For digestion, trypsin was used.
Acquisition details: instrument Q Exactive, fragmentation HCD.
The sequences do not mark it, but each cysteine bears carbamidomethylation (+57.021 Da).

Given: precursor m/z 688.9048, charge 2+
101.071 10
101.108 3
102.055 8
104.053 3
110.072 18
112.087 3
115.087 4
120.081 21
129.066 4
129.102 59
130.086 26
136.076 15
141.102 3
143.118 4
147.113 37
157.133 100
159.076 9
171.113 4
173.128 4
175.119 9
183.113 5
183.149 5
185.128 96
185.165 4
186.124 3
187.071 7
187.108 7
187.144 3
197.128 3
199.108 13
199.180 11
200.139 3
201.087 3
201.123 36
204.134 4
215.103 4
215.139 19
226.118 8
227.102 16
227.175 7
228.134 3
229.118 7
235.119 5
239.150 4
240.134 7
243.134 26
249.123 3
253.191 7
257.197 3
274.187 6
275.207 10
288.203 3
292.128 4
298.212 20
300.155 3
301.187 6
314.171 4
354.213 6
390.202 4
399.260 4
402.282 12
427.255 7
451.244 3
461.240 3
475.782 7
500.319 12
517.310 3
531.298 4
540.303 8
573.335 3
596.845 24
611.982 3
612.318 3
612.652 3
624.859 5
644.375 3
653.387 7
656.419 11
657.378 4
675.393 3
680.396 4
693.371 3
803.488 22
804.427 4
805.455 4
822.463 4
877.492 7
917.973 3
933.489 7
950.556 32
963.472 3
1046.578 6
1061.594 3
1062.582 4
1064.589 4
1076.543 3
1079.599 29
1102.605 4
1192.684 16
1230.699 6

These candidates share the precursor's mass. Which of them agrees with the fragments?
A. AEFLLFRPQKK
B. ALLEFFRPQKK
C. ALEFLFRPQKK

Final answer: B, ALLEFFRPQKK.

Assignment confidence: 99%
Peaks accounted for:
imm. Q 101.07
imm. K 101.11
imm. E 102.06
imm. R-NH3 112.09
imm. F 120.08
y1-H2O 129.10
y1-NH3 130.09
y1 147.11
a2 157.13
b2 185.13
internal-LL-CO 199.18
internal-LE-CO 215.14
internal-PQ 226.12
internal-LL 227.18
internal-LE 243.13
y2-H2O 257.20
y2 275.21
b3 298.21
internal-PQK 354.21
internal-LEF 390.20
a4 399.26
b4 427.26
internal-FFR 451.24
y7²⁺ 475.78
y4 500.32
y8-H2O²⁺ 531.30
y8²⁺ 540.30
y9²⁺ 596.85
y10²⁺ 653.39
y5 656.42
parent-NH3²⁺ 680.40
y6 803.49
b7 877.49
y7 950.56
y8-H2O 1061.59
y8-NH3 1062.58
y8 1079.60
b9 1102.61
y9 1192.68
b10 1230.70